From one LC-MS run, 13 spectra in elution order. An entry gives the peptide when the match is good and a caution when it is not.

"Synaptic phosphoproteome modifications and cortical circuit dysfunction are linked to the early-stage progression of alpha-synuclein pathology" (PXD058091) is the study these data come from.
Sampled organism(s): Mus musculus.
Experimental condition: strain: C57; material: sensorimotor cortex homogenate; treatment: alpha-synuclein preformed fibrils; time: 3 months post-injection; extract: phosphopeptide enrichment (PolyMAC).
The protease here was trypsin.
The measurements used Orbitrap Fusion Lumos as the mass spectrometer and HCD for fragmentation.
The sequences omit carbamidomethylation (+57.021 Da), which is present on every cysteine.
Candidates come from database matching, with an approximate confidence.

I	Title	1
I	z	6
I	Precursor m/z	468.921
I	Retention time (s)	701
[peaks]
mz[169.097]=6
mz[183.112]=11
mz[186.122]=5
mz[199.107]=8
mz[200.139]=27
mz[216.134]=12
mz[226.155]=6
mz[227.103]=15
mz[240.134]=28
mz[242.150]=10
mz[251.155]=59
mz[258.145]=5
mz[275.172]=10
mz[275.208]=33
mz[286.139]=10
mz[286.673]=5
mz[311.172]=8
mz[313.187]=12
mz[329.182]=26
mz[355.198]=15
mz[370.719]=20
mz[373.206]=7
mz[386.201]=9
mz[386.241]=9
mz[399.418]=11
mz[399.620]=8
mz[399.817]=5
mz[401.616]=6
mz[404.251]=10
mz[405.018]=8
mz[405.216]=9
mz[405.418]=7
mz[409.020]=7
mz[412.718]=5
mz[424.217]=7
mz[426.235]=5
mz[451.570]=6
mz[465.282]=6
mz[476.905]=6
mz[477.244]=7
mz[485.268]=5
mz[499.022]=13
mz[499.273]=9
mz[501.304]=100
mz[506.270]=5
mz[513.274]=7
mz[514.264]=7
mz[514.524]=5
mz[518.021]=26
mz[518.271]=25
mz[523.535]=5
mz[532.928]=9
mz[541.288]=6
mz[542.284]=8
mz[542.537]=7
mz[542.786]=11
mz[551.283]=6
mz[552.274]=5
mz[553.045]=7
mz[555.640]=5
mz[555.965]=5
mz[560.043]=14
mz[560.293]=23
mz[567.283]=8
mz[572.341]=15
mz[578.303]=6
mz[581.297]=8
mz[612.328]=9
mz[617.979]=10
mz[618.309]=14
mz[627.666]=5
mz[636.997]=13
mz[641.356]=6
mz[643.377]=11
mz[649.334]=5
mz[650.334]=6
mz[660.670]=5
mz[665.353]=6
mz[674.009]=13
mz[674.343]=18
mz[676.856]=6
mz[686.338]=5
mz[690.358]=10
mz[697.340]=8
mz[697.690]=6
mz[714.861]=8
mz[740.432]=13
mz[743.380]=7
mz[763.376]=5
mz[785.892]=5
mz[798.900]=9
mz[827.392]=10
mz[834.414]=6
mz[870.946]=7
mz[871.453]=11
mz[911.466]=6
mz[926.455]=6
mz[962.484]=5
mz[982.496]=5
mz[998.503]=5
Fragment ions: no assignments
Best match: no reliable match

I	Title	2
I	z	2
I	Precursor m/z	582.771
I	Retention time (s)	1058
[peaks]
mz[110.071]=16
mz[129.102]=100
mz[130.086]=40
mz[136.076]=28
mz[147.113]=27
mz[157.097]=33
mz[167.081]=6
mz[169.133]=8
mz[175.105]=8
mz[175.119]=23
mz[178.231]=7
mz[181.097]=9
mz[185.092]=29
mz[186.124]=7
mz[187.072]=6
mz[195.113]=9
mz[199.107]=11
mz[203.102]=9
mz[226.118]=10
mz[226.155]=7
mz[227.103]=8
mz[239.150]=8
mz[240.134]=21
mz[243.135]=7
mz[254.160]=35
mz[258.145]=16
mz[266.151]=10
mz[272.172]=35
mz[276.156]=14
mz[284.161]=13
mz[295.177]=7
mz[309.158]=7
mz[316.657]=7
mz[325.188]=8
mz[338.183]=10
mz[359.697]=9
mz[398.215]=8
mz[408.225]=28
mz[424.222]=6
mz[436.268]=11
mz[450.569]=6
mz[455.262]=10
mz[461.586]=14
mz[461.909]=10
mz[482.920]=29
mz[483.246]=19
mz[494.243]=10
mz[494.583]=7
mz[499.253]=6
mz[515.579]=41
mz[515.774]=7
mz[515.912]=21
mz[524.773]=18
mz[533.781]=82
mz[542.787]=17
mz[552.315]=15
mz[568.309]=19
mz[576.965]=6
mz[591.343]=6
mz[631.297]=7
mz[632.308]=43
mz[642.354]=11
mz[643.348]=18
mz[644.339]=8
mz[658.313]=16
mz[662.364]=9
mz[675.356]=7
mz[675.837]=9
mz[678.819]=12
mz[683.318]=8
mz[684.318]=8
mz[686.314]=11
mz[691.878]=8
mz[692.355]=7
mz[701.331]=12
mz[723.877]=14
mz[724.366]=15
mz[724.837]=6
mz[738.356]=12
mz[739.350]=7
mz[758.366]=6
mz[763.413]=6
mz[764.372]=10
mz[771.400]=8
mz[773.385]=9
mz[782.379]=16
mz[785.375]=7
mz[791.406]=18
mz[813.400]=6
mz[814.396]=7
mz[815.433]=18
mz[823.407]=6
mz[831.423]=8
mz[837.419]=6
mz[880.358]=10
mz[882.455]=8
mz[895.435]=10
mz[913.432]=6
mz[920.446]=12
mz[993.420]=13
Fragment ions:
* 147.113 = y1 +K
* 276.156 = y2 +E
* 254.160 = b2 +RP
* 631.297 = b5 +S(ph)LP
* 129.102 = y1-H2O
* 130.086 = y1-NH3
* 258.145 = y2-H2O
* 813.400 = y7-H3PO4
* 436.268 = b4-H3PO4
* 662.364 = b6-H3PO4
* 791.406 = b7-H3PO4
* 920.446 = b8-H3PO4
* 533.781 = p-H3PO4++
Best match: RPS(ph)LPEEEK (95%)
Elemental formula: C46H78N13O20P | Theoretical neutral mass: 1163.5224 Da | Protein's organism: Mus musculus

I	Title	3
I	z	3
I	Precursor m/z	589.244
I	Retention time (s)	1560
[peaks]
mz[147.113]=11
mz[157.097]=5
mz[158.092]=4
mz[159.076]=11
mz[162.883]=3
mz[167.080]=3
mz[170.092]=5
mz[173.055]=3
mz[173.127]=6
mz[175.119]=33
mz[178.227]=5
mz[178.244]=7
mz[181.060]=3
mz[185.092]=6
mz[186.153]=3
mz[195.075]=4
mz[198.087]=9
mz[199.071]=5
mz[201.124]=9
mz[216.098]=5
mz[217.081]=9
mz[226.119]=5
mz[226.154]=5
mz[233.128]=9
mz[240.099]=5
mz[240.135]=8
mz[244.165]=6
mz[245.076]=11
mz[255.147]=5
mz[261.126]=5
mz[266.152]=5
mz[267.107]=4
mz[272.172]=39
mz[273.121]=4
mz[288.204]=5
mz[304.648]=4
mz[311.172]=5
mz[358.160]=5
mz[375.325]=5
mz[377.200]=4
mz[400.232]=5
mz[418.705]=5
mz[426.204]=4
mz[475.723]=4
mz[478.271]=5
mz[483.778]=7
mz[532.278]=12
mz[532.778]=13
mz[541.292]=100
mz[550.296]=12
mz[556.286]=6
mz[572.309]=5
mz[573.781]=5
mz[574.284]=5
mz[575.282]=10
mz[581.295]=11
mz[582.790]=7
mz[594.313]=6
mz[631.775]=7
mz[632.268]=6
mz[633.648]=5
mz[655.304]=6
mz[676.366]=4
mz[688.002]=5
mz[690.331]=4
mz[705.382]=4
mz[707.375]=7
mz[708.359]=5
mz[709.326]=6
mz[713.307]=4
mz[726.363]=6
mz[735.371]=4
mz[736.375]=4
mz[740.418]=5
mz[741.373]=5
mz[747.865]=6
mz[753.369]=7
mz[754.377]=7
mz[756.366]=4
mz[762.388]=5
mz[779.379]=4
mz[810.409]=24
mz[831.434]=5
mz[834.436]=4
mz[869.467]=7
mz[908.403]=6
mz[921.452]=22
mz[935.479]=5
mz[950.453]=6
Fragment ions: no assignments
Best match: no reliable match

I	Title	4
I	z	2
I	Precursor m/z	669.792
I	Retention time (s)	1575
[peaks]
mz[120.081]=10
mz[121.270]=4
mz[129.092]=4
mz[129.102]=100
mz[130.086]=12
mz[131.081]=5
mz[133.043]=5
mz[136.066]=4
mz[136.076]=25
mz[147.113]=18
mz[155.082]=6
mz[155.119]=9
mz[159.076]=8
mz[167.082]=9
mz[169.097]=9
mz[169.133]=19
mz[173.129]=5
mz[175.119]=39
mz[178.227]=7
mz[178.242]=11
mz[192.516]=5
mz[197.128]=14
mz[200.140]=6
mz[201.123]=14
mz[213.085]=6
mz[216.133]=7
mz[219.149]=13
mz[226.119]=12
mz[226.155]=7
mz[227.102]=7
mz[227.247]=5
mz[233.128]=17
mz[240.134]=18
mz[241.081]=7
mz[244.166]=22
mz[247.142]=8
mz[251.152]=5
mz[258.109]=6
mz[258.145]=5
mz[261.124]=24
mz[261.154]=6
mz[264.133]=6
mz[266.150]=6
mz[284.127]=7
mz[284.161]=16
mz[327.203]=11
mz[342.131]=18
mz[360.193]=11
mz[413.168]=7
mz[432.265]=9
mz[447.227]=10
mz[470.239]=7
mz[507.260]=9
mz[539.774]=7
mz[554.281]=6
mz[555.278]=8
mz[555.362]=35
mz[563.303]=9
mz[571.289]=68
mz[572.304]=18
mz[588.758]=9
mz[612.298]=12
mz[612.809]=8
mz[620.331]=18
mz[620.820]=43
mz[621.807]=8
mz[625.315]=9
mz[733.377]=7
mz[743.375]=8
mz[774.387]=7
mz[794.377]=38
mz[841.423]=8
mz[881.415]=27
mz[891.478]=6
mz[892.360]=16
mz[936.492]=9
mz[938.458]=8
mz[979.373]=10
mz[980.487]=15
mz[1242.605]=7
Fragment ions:
* 175.119 = y1 +R
* 571.289 = y5
* 892.360 = y8 +PGS(ph)
* 979.373 = y9 +S
* 261.124 = b2 +YP
* 360.193 = b3 +V
* 447.227 = b4 +S
* 794.377 = y8-H3PO4
* 881.415 = y9-H3PO4
* 980.487 = y10-H3PO4
* 233.128 = a2
* 266.150 = int. PVS-H2O
* 284.161 = int. PVS
* 136.076 = Y immonium
Best match: YPVSPGS(ph)PPSDR (80%); other (20%)

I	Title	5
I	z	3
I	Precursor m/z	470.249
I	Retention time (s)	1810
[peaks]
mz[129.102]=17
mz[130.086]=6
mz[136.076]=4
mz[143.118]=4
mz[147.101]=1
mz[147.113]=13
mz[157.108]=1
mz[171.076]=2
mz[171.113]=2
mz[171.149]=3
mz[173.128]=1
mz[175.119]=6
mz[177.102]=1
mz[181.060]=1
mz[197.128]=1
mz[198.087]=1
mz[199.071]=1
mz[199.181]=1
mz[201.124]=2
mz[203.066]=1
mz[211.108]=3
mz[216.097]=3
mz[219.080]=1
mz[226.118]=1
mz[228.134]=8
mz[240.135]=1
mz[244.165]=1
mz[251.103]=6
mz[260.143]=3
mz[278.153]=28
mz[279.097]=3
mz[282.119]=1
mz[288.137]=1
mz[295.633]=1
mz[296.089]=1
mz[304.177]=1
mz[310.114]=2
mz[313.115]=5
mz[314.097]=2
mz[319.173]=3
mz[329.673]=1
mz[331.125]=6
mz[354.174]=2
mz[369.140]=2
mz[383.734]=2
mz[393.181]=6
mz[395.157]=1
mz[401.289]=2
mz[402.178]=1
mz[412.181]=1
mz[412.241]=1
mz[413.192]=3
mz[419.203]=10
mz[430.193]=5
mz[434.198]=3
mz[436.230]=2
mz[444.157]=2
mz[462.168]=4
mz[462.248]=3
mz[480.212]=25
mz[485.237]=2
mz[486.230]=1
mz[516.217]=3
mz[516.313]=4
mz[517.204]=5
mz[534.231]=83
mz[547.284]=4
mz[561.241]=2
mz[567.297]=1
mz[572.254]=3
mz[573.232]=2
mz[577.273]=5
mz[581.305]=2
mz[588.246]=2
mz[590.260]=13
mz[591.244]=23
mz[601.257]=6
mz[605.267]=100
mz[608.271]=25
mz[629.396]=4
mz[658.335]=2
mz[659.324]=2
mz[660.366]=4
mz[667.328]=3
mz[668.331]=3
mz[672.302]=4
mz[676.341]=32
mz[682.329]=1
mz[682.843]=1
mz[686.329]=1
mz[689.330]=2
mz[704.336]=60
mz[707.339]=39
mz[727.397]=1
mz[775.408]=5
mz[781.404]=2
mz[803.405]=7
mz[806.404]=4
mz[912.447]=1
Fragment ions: no assignments
Best match: none found
Several fragments fit a peptide of similar m/z: RFDDAVVQSDMK, charge 3, m/z 470.90; its peaks: y1 147.113, y2 278.153, b2 304.177, y3 393.181, b3 419.203, y4 480.212, b4 534.231, b5 605.267, y5 608.271, b6 704.336, y6 707.339, b7 803.405, y7 806.404

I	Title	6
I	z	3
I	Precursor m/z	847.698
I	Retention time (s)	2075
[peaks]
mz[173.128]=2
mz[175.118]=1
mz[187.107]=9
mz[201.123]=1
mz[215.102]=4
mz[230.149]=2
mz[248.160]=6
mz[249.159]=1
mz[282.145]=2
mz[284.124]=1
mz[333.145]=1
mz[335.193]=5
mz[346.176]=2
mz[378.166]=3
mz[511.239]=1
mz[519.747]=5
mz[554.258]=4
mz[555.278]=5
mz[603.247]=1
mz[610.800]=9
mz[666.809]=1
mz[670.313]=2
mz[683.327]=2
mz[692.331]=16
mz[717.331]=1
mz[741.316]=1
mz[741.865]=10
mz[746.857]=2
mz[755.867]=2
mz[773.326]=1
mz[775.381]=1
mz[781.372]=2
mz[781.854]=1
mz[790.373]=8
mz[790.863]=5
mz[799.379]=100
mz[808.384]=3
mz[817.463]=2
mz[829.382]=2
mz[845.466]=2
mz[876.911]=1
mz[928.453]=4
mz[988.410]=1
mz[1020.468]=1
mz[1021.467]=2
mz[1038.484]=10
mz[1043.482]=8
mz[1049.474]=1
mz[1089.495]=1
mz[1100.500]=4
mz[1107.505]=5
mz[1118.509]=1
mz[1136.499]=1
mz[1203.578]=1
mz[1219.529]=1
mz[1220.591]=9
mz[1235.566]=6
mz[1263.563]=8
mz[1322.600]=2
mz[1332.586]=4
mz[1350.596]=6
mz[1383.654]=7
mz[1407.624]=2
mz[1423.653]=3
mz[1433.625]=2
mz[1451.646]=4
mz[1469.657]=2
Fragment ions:
* 175.118 = y1 +R
* 1021.467 = y9
* 511.239 = y9++
* 1118.509 = y10 +P
* 1383.654 = y12 +HK
* 692.331 = y12++
* 1100.500 = y10-H2O
* 683.327 = y12-H2O++
Best match: ANPMDS(ph)LSFDHKPDTEMGEIAR (25%); ANPMDSLS(ph)FDHKPDTEMGEIAR (15%); other (60%)
Too few site-determining ions to place the modification firmly.

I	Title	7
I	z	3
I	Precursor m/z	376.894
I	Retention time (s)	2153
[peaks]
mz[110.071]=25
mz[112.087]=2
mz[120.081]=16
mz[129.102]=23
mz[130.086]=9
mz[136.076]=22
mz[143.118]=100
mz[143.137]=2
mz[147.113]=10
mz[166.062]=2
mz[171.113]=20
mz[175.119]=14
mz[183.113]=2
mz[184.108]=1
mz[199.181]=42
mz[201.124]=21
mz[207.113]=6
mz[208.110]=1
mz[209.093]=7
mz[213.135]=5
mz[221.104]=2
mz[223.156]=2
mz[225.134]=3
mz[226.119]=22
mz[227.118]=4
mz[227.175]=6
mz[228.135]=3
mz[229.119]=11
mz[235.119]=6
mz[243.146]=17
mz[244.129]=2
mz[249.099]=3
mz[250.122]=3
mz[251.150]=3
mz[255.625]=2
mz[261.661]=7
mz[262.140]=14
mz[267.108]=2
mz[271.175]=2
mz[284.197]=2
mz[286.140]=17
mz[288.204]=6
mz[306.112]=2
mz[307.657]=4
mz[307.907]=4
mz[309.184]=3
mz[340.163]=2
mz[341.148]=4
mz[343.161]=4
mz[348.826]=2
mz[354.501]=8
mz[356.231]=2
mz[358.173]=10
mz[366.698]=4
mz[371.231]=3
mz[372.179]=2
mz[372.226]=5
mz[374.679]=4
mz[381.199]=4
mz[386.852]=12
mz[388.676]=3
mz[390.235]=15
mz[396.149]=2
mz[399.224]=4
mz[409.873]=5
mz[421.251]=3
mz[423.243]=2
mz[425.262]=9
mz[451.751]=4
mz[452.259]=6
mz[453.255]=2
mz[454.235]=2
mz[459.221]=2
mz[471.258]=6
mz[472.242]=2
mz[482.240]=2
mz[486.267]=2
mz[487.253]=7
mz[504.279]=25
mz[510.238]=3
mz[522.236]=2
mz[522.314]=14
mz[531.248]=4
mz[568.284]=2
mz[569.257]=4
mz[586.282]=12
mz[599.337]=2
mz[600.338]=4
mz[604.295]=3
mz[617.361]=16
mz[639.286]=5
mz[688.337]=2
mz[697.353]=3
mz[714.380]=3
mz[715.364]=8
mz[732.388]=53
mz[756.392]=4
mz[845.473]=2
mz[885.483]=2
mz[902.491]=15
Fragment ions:
* 147.113 = y1 +K
* 262.140 = y2 +D
* 390.235 = y3 +K
* 504.279 = y4 +N
* 617.361 = y5 +I
* 309.184 = y5++
* 732.388 = y6 +D
* 366.698 = y6++
* 845.473 = y7 +I
* 423.243 = y7++
* 902.491 = y8 +G
* 451.751 = y8++
* 227.175 = b2 +II
* 284.197 = b3 +G
* 129.102 = y1-H2O
* 130.086 = y1-NH3
* 244.129 = y2-H2O
* 372.226 = y3-H2O
* 486.267 = y4-H2O
* 487.253 = y4-NH3
* 600.338 = y5-NH3
* 714.380 = y6-H2O
* 715.364 = y6-NH3
* 425.262 = b8-H2O++
* 199.181 = a2
* 286.140 = int. GID
* 343.161 = int. DIN
* 356.231 = int. INK
* 358.173 = int. NKD
* 399.224 = int. IGID
* 471.258 = int. DINK
Best match: IIGIDINKDK (99%)
Elemental formula: C50H89N13O16 | Theoretical neutral mass: 1127.6550 Da
Likely co-fragmented peptide: SRHEEHERPPFVAYPHLR, charge 6, m/z 377.03; its peaks: y1 175.119, y2 288.204, b3 381.199, b4 510.238, y4 522.314, b5 639.286

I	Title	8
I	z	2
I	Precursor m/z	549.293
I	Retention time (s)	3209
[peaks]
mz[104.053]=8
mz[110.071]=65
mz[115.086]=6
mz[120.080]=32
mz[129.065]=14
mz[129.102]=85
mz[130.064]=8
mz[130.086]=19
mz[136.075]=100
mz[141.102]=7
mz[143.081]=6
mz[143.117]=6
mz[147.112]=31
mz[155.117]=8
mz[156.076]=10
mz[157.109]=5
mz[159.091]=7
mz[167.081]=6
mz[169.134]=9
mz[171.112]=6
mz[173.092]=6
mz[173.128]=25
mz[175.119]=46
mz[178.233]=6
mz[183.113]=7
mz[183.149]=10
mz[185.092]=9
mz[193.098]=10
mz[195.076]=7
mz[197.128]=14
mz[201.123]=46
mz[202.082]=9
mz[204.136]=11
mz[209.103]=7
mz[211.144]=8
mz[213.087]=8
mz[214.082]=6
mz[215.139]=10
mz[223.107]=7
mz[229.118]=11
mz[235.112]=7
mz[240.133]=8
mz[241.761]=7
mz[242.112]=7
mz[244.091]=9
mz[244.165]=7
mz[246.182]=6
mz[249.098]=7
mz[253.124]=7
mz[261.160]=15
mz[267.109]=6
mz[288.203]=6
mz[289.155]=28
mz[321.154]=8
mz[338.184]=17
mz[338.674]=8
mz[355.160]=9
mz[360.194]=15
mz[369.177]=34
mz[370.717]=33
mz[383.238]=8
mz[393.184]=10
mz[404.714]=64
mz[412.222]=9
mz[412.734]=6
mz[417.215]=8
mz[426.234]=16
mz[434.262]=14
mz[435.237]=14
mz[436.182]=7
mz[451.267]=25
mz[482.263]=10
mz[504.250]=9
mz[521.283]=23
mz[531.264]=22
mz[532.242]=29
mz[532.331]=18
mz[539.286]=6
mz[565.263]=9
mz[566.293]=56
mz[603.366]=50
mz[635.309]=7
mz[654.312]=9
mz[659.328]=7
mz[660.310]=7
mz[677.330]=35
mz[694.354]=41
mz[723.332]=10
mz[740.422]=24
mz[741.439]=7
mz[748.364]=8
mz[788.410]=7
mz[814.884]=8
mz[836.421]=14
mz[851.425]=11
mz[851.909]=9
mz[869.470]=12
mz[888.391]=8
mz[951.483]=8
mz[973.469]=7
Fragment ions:
* 175.119 = y1 +R
* 288.203 = y2 +L
* 532.331 = y4 +ML
* 603.366 = y5 +A
* 740.422 = y6 +H
* 370.717 = y6++
* 869.470 = y7 +E
* 435.237 = y7++
* 229.118 = b2 +DL
* 157.109 = y1-H2O
* 426.234 = y7-H2O++
* 201.123 = a2
* 104.053 = M immonium
* 110.071 = H immonium
Best match: DLEHAMLLR (85%); other (15%)
Elemental formula: C47H80N14O14S | Theoretical neutral mass: 1096.5699 Da | Protein's organism: Mus musculus

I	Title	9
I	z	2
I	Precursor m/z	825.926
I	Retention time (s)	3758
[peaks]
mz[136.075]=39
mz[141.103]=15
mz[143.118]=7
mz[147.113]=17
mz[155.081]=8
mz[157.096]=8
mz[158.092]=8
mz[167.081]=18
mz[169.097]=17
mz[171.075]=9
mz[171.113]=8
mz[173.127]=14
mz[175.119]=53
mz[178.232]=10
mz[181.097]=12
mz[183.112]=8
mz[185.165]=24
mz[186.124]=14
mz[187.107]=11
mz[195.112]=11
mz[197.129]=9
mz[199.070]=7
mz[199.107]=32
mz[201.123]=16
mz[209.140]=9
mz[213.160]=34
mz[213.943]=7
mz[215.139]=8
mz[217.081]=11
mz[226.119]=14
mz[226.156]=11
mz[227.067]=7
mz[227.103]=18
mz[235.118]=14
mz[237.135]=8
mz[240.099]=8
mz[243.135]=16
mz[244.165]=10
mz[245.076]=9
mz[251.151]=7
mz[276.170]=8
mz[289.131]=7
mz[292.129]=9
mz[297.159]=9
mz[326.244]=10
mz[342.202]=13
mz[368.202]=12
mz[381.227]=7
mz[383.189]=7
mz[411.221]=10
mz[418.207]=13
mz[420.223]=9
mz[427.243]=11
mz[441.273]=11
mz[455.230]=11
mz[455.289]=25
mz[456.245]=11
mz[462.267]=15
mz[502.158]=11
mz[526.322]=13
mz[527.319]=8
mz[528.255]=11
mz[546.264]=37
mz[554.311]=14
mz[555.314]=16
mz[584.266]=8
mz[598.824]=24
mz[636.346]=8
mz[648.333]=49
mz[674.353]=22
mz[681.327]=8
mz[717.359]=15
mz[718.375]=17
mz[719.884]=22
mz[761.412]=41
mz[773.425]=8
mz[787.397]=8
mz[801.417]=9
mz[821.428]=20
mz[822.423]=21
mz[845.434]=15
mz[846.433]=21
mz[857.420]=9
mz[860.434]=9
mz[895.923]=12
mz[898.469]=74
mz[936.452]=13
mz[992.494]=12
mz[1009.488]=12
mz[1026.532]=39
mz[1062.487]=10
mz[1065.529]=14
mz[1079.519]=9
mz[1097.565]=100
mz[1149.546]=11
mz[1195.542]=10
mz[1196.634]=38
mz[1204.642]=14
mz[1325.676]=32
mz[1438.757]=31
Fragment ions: no assignments
Best match: unassigned
Several fragments fit a peptide of similar m/z: LVLEVAQHLGESTVR, charge 2, m/z 825.96; its peaks: y1 175.119, b2 213.160, b3 326.244, b4 455.289, y4 462.267, y6 648.333, y7 761.412, y8 898.469, y9 1026.532, y10 1097.565, y11 1196.634, y12 1325.676, y13 1438.757

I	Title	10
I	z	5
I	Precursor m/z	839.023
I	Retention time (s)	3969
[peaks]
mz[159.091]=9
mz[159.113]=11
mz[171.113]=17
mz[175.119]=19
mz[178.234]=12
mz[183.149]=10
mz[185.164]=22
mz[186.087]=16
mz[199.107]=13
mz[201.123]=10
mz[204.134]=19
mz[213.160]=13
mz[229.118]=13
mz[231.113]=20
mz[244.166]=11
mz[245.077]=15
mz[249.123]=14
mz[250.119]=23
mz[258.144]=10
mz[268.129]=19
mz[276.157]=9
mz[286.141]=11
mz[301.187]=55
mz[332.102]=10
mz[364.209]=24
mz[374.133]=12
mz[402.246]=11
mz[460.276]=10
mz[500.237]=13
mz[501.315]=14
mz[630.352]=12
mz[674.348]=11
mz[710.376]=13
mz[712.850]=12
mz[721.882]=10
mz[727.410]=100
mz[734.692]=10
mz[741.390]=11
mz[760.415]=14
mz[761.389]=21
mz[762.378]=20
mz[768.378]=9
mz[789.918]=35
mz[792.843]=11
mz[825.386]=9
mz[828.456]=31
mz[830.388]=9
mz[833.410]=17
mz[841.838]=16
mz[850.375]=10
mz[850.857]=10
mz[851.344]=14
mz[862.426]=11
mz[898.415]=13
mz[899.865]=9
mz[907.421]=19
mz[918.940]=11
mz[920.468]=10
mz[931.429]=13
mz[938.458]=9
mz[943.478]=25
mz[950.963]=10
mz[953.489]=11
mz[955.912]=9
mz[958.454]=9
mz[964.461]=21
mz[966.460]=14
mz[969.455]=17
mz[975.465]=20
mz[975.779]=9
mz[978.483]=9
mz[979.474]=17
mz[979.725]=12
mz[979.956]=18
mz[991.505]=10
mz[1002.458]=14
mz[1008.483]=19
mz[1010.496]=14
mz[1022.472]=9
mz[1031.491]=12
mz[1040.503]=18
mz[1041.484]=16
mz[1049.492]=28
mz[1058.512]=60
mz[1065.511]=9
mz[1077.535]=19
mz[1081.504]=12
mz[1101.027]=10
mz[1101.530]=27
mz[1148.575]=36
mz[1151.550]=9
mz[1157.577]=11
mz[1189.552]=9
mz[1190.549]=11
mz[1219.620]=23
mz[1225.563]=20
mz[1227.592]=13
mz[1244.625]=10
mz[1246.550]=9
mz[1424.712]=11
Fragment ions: no assignments
Best match: no reliable match

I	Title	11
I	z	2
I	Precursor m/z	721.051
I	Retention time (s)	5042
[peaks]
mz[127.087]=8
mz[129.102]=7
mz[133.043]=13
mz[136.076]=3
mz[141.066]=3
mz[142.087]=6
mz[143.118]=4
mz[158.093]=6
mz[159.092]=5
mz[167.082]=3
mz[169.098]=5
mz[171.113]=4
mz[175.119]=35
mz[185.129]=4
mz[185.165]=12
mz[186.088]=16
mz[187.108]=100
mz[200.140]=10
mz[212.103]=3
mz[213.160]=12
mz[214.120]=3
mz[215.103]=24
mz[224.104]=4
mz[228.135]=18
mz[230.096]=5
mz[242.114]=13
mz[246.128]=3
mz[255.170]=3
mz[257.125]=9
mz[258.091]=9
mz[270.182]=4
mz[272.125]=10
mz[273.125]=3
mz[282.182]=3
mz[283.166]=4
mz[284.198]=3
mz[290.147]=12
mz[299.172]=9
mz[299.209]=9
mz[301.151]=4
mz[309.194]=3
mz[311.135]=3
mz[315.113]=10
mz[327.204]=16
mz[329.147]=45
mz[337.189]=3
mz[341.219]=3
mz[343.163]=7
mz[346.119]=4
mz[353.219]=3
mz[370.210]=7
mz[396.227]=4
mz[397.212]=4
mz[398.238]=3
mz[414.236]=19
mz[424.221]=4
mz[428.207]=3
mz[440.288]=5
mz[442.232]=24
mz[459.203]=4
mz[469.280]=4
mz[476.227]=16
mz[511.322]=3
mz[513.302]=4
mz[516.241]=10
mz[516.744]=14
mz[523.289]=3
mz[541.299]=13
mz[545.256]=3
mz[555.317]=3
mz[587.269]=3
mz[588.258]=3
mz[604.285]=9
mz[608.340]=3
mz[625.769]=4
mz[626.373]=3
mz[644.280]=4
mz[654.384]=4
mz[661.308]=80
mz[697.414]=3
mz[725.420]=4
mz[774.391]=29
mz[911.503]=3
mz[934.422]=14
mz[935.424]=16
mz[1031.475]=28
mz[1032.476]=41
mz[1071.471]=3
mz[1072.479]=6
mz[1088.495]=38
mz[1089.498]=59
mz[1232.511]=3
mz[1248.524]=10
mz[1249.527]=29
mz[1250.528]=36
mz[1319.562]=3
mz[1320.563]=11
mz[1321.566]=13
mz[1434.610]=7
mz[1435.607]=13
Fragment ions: no assignments
Best match: no peptide assigned
Several fragments fit a peptide of similar m/z: DVGGIVLANACGPCIGQWDR, charge 3, m/z 720.02; its peaks: y1 175.119, b2 215.103, b3 272.125, y2 290.147, b4 329.147, b5 442.232, y3 476.227, b6 541.299, y4 604.285, b7 654.384, y5 661.308, b8 725.420, y6 774.391, y7 934.422, y8 1031.475, y9 1088.495, y10 1248.524, y11 1319.562

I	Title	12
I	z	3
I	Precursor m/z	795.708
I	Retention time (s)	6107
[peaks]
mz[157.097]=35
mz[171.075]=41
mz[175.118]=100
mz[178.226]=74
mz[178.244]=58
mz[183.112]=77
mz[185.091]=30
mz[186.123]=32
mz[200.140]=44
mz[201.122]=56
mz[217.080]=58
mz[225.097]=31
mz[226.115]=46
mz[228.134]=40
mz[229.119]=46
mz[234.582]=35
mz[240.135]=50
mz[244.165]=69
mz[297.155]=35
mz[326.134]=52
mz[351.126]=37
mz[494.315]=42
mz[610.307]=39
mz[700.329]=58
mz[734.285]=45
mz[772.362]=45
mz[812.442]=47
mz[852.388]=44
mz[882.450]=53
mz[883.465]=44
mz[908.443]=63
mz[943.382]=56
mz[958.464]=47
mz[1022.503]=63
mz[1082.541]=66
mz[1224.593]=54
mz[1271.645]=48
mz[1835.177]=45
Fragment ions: no assignments
Best match: no confident match

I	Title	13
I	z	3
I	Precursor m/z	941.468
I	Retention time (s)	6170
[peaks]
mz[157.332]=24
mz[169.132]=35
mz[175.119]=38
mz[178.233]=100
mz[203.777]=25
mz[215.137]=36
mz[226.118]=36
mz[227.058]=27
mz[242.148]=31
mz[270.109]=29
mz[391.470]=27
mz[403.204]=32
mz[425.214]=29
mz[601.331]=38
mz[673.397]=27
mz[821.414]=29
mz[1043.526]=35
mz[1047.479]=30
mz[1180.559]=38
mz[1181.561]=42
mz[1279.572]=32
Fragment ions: no assignments
Best match: none found